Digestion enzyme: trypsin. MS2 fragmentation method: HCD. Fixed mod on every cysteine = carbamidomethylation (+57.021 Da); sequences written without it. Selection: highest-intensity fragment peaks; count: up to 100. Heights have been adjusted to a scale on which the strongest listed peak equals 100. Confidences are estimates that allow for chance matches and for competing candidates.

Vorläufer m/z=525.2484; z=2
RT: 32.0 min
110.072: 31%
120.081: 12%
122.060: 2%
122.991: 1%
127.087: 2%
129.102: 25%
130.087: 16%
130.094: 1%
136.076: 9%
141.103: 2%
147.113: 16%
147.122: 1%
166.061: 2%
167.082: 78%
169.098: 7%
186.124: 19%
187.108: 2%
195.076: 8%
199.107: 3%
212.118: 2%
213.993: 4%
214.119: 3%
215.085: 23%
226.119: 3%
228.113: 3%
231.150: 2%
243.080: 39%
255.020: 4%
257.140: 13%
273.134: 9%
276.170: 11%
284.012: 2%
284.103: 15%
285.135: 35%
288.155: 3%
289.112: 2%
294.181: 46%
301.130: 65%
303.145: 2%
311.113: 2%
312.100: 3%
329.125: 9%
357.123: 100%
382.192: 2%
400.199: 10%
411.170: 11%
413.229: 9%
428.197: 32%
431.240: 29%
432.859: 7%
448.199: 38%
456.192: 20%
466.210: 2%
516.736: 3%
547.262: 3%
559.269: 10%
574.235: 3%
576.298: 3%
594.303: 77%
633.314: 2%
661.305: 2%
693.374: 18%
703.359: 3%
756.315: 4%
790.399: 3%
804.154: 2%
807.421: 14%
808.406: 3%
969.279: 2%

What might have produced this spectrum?
[Gln->pyro-Glu]-QMNVYHFK
Reliability: confident
Close rivals: nothing close

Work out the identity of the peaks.
Imm-H = 110.072, Imm-F = 120.081, y1-18 = 129.102, y1-17 = 130.087, Imm-Y = 136.076, y1 = 147.113, int NV-28 = 186.124, int NV = 214.119, a2 = 215.085, b2 = 243.080, int HF-28 = 257.140, int YH-28 = 273.134, y2-18 = 276.170, int HF = 285.135, y2 = 294.181, int YH = 301.130, a3 = 329.125, b3 = 357.123, int VYH = 400.199, y3-18 = 413.229, a4 = 428.197, y3 = 431.240, int YHF = 448.199, b4 = 456.192, precursor-17^2 = 516.736, y4-18 = 576.298, y4 = 594.303, y5 = 693.374, b6 = 756.315, y6-17 = 790.399, y6 = 807.421